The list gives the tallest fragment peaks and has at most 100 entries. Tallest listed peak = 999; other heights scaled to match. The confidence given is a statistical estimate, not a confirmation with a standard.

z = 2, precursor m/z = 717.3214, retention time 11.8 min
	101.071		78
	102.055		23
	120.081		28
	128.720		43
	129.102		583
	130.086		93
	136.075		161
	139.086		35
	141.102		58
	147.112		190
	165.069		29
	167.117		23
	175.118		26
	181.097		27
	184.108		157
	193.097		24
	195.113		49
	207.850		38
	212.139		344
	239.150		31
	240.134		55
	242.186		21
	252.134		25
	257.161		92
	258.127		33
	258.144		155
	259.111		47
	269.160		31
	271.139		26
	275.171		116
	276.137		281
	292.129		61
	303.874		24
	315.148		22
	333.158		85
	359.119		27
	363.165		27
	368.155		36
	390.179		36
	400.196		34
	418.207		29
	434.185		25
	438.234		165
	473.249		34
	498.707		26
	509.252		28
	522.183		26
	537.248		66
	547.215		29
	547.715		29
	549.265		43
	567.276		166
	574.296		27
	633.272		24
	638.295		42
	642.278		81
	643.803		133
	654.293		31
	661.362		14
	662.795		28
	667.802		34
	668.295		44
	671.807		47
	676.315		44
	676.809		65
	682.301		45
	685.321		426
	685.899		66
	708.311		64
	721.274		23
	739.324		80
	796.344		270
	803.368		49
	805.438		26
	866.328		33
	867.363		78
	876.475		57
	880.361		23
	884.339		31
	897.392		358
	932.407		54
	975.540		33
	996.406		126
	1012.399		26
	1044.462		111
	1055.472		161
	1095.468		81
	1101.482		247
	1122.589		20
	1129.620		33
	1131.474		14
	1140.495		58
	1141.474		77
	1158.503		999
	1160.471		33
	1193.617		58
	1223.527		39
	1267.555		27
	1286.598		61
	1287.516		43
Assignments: 147.112: y1, 275.171: y2, 438.234: y3, 567.276: y4, 682.301: y5, 739.324: y6, 796.344: y7, 897.392: y8, 1044.462: y9, 1101.482: y10, 1158.503: y11, 1286.598: y12, 643.803: y12 2+, 276.137: b2, 333.158: b3, 390.179: b4, 537.248: b5, 638.295: b6, 867.363: b9, 434.185: b9 2+, 996.406: b10, 498.707: b10 2+, 1287.516: b12, 129.102: y1-H2O, 130.086: y1-NH3, 257.161: y2-H2O, 258.144: y2-NH3, 549.265: y4-H2O, 880.361: y8-NH3, 1140.495: y11-H2O, 212.139: b2-CH4SO, 258.127: b2-H2O, 259.111: b2-NH3, 269.160: b3-CH4SO, 315.148: b3-H2O, 473.249: b5-CH4SO, 574.296: b6-CH4SO, 368.155: b8-NH3 2+, 803.368: b9-CH4SO, 932.407: b10-CH4SO, 1095.468: b11-CH4SO, 1223.527: b12-CH4SO, 509.252: a5, 685.321: prec-CH4SO 2+, 708.311: prec-H2O 2+, 292.129: internal YQ, 359.119: internal GGDE, 363.165: internal GGFT, 101.071: immonium Q, 102.055: immonium E, 120.081: immonium F, 136.075: immonium Y
Proposed peptide: M[+15.9949]KGGFTGGDEYQK
ID confidence: 99%
Elemental formula: C61H92N16O22S | Calculated monoisotopic mass: 1432.6293 Da | Intensity explained: 77% | Backbone bonds with an ion: 12 of 12 | Observed mass: 1432.628 Da | Stretches of unproven order: none

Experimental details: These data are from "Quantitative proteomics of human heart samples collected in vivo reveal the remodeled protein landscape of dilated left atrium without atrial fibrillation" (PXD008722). The sample was taken from Homo sapiens. The proteins were cleaved with trypsin. These are HCD spectra acquired on Q Exactive.